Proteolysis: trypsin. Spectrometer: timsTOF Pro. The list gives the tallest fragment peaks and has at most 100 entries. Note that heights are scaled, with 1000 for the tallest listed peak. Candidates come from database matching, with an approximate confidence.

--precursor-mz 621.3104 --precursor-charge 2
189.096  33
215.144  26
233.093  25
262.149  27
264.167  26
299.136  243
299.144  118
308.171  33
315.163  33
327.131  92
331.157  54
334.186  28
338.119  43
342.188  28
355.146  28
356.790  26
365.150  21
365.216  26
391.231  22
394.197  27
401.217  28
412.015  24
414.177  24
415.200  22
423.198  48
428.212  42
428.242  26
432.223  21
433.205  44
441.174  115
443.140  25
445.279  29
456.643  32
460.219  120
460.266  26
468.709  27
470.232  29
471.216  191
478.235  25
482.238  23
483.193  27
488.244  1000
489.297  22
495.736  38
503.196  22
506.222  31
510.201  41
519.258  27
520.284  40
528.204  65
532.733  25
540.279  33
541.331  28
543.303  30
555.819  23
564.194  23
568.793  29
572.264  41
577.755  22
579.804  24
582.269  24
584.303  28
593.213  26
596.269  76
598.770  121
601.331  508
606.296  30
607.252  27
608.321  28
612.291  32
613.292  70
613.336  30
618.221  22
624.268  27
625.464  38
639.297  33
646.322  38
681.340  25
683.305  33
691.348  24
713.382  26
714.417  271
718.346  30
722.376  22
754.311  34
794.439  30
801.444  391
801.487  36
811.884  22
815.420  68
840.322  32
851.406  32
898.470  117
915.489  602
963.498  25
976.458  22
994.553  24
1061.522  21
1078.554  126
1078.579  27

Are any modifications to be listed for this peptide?
No, there is none to report.

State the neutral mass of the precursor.
With 1.00728 as the proton mass, (m/z − 1.00728) × 2 = 1240.606 Da.

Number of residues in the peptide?
10 amino acid residues.

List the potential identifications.
YYNSLIPESR 99%

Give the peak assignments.
262.149 [y(2)]; 299.136 [a(2)]; 315.163 [internal NSL]; 327.131 [b(2)]; 441.174 [b(3)]; 470.232 [y(4)-H2O]; 471.216 [y(4)-NH3]; 488.244 [y(4)]; 510.201 [b(4)-H2O]; 528.204 [b(4)]; 584.303 [y(5)-NH3]; 601.331 [y(5)]; 624.268 [b(5)-NH3]; 714.417 [y(6)]; 801.444 [y(7)]; 898.470 [y(8)-NH3]; 915.489 [y(8)]; 1061.522 [y(9)-NH3]; 1078.554 [y(9)]

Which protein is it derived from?
GPI mannosyltransferase 3 (gpi10, Q9USN0), residues 485 to 494.

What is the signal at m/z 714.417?
m/z 714.417 is assigned as y(6), that is, the last 6 residues (LIPESR), charge 1+.